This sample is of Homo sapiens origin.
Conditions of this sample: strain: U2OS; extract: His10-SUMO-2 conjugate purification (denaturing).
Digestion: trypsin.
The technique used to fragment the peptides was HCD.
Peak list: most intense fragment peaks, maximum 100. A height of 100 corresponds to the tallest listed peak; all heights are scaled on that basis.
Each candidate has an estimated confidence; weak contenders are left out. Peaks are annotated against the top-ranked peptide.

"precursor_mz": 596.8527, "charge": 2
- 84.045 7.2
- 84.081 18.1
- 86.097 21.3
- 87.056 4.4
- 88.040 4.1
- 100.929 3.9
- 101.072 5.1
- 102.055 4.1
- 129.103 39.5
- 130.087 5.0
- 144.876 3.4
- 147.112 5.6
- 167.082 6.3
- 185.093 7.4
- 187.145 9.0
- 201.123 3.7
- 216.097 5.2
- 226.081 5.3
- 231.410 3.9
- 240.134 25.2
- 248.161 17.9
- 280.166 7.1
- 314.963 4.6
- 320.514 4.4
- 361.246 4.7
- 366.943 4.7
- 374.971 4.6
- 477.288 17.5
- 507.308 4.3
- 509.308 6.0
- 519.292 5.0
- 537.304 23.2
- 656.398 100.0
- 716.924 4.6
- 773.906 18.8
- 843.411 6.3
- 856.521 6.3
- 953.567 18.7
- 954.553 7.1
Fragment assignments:
* 147.112 = y1 +K
* 248.161 = y2 +T
* 361.246 = y3 +L
* 656.398 = y6 +PPT
* 856.521 = y8 +SI
* 953.567 = y9 +P
* 477.288 = y9++
* 240.134 = b2 +(pyro)-QK
* 537.304 = b5 +PSI
* 129.103 = y1-H2O
* 130.087 = y1-NH3
* 519.292 = b5-H2O
* 84.045 = a1
* 509.308 = a5
* 167.082 = internal PS-H2O
* 185.093 = internal PS
* 201.123 = internal SI
* 84.081 = imm(K-NH3)
* 86.097 = imm(L/I)
* 101.072 = imm(Q)
Peptide: (pyro)-QKPSIPPTLTK
Certainty: secure, 99%
Not ruled out: -
Modifications: cyclisation to pyroglutamate on the N-terminus; Chemical formula: C55H93N13O16; Species: Homo sapiens